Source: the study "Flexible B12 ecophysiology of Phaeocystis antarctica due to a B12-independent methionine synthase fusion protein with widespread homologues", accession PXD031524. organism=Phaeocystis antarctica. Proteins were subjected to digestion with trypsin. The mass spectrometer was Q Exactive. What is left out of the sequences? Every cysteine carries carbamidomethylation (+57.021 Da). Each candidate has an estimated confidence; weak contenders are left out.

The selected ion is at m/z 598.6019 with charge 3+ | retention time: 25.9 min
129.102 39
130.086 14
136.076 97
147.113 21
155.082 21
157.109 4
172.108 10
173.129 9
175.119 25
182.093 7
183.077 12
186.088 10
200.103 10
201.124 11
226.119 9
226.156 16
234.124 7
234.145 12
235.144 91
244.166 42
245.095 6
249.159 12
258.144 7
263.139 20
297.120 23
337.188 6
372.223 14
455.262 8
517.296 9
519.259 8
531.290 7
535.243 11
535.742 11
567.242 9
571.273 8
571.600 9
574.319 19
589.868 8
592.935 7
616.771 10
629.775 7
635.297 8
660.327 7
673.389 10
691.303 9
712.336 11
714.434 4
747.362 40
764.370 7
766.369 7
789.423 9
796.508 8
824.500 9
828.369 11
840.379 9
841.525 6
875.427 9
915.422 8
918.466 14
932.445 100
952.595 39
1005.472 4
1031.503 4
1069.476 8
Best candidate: QANFTVSAM(+15.99)HGDM(+15.99)PQK
Match probability: 98%
Not ruled out: none found
PTMs: oxidation on M9 and oxidation on M13
Share of listed intensity explained: 25%
Bond coverage: 8 of 15
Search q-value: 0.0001
Protein's organism: Phaeocystis antarctica
Precursor neutral mass: 1792.784 Da
Residues the ladder does not order: Q1-A2, N3-T5, S7-M9, G11-D12, P14-Q15
Annotated peaks: y1-H2O (129.102), y1-NH3 (130.086), y1 (147.113), a2 (172.108), b2-H2O (182.093), b2-NH3 (183.077), b2 (200.103), y2-NH3 (258.144), b3-NH3 (297.120), y3 (372.223), y4-CH4SO (455.262), y4 (519.259), y10-CH4SO++ (535.243), y10-CH4SO++ 13C (535.742), y10++ (567.242), parent-NH3+++ (592.935), y11++ (616.771), y6 (691.303), y7-CH4SO (764.370), y7 (828.369), y10-CH4SO (1069.476)
Likely also present: YVGQSEENIR, 2+, precursor 597.79. Ions: y1 (175.119), b2 (263.139), y4 (531.290), y5 (660.327), y6 (747.362), y7 (875.427), y8 (932.445)